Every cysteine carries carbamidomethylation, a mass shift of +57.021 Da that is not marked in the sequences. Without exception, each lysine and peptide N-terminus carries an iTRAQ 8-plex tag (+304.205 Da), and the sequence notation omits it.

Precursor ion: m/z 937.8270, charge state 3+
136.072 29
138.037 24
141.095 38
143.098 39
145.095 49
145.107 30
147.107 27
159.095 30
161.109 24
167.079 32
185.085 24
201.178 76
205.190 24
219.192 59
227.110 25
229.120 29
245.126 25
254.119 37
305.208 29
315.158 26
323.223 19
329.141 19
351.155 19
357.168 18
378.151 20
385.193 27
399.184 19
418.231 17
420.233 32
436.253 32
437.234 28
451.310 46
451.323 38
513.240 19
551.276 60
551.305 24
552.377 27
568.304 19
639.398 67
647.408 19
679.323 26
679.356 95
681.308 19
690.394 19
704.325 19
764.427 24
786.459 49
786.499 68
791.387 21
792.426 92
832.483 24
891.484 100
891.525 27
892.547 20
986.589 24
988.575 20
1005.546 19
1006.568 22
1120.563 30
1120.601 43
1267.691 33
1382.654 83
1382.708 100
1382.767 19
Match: MDQLVNDFDPSSTASIFSTK
Posterior probability: 99%
Calculated monoisotopic mass: 2810.4258 Da
Error: +11.9 ppm
Matched intensity: 28%
Bonds covered: 11 of 19
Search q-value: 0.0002
Taxon: Arachis hypogaea
Stretches of unproven order: Q3-L4, F8-D9, P10-A14, S15-I16, S18-T19
Identified fragments:
- b1, 436.25
- y1, 451.32
- b2, 551.28
- y3, 639.40
- a4, 764.43
- y4, 786.46
- b4, 792.43
- b5, 891.48
- y6, 986.59
- b6, 1005.55
- b7, 1120.56
- b9, 1382.65

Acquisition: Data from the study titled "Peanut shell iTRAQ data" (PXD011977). The sample derives from Arachis hypogaea. The sample: run type: fraction series; material: shell; extract: high-pH reversed-phase peptide fraction; itraq channels: mixed treatment conditions. Digestion protease: trypsin. Instrument used: TripleTOF 5600.